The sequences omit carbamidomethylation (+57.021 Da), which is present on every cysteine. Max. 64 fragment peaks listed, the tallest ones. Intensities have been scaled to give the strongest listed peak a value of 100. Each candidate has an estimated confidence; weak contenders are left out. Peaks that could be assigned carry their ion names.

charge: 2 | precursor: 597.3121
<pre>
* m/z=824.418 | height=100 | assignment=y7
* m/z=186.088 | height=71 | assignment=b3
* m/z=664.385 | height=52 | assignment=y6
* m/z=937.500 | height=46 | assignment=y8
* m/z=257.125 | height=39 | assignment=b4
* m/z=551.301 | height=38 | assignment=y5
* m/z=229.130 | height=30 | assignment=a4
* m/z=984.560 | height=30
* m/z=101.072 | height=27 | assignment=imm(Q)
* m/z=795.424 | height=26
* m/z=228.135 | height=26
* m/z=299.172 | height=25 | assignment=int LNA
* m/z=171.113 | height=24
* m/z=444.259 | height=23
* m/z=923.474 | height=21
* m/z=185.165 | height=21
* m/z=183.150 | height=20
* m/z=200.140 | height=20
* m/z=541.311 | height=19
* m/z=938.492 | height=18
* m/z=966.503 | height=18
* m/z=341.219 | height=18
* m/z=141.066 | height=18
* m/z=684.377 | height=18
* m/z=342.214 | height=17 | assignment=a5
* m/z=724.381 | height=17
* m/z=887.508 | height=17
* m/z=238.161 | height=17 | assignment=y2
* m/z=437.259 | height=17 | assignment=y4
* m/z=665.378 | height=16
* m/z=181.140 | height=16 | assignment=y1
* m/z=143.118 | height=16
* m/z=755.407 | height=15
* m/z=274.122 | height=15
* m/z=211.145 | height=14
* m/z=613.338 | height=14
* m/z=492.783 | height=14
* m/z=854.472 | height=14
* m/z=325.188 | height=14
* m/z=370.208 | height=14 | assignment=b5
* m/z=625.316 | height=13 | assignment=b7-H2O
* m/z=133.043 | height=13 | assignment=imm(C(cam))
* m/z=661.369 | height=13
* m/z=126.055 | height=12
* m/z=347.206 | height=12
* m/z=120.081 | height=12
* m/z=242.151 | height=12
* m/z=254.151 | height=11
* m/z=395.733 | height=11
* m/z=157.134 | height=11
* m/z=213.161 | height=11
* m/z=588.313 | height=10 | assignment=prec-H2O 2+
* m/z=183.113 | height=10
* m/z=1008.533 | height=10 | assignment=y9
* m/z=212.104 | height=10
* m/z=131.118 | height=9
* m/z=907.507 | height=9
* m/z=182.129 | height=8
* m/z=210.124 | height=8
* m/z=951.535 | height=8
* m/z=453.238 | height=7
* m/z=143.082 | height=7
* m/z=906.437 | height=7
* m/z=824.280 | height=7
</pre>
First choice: GGAALCLNAQGR[Label:13C(6)]
Estimated probability: 0.99
Alternative assignments: n/a
Monoisotopic mass: 1192.6078 Da
Precursor mass error: +1.5 ppm
Matched intensity: 45%
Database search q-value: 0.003
Species: Homo sapiens

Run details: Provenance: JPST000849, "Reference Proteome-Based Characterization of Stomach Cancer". This one is from Homo sapiens. Sample details: strain: SNU-5; material: cells; health: stomach cancer; fraction: fraction 7. Protease for the digest: trypsin. Acquisition details: instrument Q Exactive, fragmentation HCD.